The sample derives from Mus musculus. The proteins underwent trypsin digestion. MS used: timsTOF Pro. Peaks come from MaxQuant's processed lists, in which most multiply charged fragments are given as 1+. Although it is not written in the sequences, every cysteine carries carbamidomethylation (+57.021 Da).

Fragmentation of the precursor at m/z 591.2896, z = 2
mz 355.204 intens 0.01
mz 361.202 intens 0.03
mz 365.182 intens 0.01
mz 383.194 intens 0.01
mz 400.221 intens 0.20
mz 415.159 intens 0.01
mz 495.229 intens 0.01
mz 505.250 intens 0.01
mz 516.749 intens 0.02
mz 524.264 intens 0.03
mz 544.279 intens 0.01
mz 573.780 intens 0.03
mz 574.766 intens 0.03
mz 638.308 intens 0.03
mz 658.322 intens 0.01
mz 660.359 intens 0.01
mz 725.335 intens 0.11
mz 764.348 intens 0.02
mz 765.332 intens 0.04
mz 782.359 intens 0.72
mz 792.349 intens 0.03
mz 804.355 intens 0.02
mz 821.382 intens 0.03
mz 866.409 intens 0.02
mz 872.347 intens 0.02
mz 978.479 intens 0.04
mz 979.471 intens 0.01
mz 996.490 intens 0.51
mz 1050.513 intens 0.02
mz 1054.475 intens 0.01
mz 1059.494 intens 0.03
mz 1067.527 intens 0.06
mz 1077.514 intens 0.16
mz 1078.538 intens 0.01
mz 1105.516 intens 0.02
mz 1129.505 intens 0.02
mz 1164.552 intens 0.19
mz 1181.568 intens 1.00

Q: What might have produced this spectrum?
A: NAK(hib)GSNYWR
Reliability: 90%

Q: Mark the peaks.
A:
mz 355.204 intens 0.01 [?]
mz 361.202 intens 0.03 [y2]
mz 365.182 intens 0.01 [?]
mz 383.194 intens 0.01 [b3-17]
mz 400.221 intens 0.20 [b3]
mz 415.159 intens 0.01 [?]
mz 495.229 intens 0.01 [b8-18^2]
mz 505.250 intens 0.01 [?]
mz 516.749 intens 0.02 [?]
mz 524.264 intens 0.03 [y3]
mz 544.279 intens 0.01 [b5]
mz 573.780 intens 0.03 [?]
mz 574.766 intens 0.03 [?]
mz 638.308 intens 0.03 [y4]
mz 658.322 intens 0.01 [b6]
mz 660.359 intens 0.01 [?]
mz 725.335 intens 0.11 [y5]
mz 764.348 intens 0.02 [y6-18]
mz 765.332 intens 0.04 [y6-17]
mz 782.359 intens 0.72 [y6]
mz 792.349 intens 0.03 [?]
mz 804.355 intens 0.02 [b7-17]
mz 821.382 intens 0.03 [b7]
mz 866.409 intens 0.02 [?]
mz 872.347 intens 0.02 [?]
mz 978.479 intens 0.04 [y7-18]
mz 979.471 intens 0.01 [y7-17]
mz 996.490 intens 0.51 [y7]
mz 1050.513 intens 0.02 [y8-17]
mz 1054.475 intens 0.01 [?]
mz 1059.494 intens 0.03 [?]
mz 1067.527 intens 0.06 [y8]
mz 1077.514 intens 0.16 [?]
mz 1078.538 intens 0.01 [?]
mz 1105.516 intens 0.02 [?]
mz 1129.505 intens 0.02 [?]
mz 1164.552 intens 0.19 [?]
mz 1181.568 intens 1.00 [precursor]

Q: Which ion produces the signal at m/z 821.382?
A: Peak at m/z 821.382, assigned b7: the first 7 residues (NAKGSNY), charge 1+.

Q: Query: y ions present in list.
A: y2, y3, y4, y5, y6, y7 and y8.

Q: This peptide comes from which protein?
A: Protein disulfide-isomerase A3 (Pdia3, P27773), residues 272 to 280.

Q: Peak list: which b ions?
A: b3, b5, b6 and b7.